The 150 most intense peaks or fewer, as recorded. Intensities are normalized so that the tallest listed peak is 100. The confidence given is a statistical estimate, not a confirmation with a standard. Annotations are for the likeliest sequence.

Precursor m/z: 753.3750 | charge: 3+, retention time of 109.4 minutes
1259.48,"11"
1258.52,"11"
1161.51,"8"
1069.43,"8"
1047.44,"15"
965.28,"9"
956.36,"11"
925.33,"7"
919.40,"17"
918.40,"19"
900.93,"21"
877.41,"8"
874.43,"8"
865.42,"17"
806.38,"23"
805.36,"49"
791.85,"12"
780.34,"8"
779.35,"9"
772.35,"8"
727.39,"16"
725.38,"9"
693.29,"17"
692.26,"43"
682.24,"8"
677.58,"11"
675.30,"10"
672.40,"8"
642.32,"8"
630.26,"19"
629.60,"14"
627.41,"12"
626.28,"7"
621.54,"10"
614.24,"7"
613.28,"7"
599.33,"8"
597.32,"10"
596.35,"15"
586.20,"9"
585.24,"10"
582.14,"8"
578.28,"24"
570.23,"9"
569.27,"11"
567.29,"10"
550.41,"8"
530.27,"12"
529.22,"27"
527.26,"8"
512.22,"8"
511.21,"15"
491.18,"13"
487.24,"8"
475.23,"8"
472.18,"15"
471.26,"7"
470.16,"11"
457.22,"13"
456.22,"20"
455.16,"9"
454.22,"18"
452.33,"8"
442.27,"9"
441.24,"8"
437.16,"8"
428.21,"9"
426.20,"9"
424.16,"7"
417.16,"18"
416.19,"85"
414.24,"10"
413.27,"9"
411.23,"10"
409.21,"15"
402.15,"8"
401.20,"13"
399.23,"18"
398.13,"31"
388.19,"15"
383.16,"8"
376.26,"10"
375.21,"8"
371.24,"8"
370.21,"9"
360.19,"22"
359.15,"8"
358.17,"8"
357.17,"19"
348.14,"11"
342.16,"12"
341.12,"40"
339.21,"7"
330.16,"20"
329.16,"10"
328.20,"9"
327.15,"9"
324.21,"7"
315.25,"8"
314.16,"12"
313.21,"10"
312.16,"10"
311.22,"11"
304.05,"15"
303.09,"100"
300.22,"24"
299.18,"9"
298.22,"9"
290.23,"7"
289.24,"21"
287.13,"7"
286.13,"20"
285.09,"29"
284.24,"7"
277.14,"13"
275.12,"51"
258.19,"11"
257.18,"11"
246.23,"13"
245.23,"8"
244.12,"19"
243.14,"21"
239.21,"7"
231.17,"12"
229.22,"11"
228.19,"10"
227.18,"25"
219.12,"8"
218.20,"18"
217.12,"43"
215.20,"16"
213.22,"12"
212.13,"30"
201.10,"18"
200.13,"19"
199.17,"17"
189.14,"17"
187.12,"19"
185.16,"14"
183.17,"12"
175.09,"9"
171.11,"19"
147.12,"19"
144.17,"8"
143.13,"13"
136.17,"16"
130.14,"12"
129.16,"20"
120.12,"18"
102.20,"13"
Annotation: 147.12 (y1 +K), 289.24 (y3 +AA), 360.19 (y4 +A), 491.18 (y5 +M), 578.28 (y6 +S), 692.26 (y7 +N), 805.36 (y8 +L), 918.40 (y9 +L), 1161.51 (y11 +NE), 1258.52 (y12 +P), 865.42 (y17(2+)), 303.09 (b2 +[+26.0157]-EM[+15.9949]), 416.19 (b3 +L), 529.22 (b4 +I), 727.39 (b13(2+)), 200.13 (y2-H2O), 675.30 (y7-NH3), 285.09 (b2-H2O), 398.13 (b3-H2O), 511.21 (b4-H2O), 275.12 (a2), 388.19 (a3), 772.35 (b7 or y15(2+)), 1047.44 (y10 or b20-H2O(2+)), 417.16 (b3 iso1), 530.27 (b4 iso1), 693.29 (y7 iso1), 806.38 (y8 iso1), 1259.48 (y12 iso1)
Suggested sequence: [+26.0157]-EM[+15.9949]LIADGIDPNELLNSMAAAK (0.90)
Calculated monoisotopic mass: 2257.0970 Da; Precursor mass error: +2.7 ppm; Measured neutral mass: 2257.103 Da; Order not shown by the fragments: E1-M2, A5-D9, N11-E12

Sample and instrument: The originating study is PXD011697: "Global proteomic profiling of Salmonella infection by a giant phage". Source species: Salmonella phage SPN3US. Conditions of this sample: material: cells; medium: M9CA medium with glucose. Enzyme: trypsin. The mass spectrometer was Orbitrap Fusion Lumos. Fragment tolerance: 0.5 m/z.